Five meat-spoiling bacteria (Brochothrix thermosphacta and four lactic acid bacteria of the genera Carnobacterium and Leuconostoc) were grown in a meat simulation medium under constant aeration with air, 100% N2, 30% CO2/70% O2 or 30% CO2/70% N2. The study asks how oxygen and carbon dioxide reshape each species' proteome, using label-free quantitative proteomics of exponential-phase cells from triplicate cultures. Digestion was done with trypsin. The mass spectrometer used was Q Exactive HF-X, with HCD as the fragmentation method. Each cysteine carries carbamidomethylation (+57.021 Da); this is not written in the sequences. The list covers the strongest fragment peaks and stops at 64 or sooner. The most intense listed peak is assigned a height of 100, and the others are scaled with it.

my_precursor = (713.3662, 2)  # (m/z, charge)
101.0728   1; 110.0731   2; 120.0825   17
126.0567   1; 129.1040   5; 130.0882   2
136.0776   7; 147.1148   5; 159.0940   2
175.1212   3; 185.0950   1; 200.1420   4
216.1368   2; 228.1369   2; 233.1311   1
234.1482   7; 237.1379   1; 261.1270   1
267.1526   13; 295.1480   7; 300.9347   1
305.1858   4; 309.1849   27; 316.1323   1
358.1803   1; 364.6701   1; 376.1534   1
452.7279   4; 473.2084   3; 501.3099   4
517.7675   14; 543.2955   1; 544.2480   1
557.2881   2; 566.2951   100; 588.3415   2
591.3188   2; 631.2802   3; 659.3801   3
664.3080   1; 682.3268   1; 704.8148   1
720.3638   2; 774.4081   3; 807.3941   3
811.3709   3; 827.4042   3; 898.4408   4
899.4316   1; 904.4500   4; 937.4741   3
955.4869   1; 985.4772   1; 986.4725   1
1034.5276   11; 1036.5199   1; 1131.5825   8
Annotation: y1+ +K = 147.11, y2+ +S = 234.15, y3+ +A = 305.19, y5+ +PV = 501.31, y6+ +S = 588.34, y7+ +A = 659.38, y8+ +D = 774.41, y9+ +Y = 937.47, y10+ +P = 1034.53, y10++ = 517.77, y11+ +P = 1131.58, y11++ = 566.30, b2+ +FF = 295.15, y1-H2O+ = 129.10, y1-NH3+ = 130.09, y2-H2O+ = 216.14, y11-H2O++ = 557.29, a2+ = 267.15, int(SP) = 185.10, int(PY-CO) = 233.13, int(PY) = 261.13, int(PPY) = 358.18, int(PYD) = 376.15, int(PPYD) = 473.21, int(PPYDA) = 544.25, int(PPYDAS) = 631.28, imm. F = 120.08, imm. Y = 136.08
Sequence: FFPPYDASPVASK
Confidence: confident
Formula: C69H96N14O19
Precursor mass error: +14.2 ppm
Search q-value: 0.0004
Taxon: Carnobacterium maltaromaticum
Order not fixed by the main ion series: P9-V10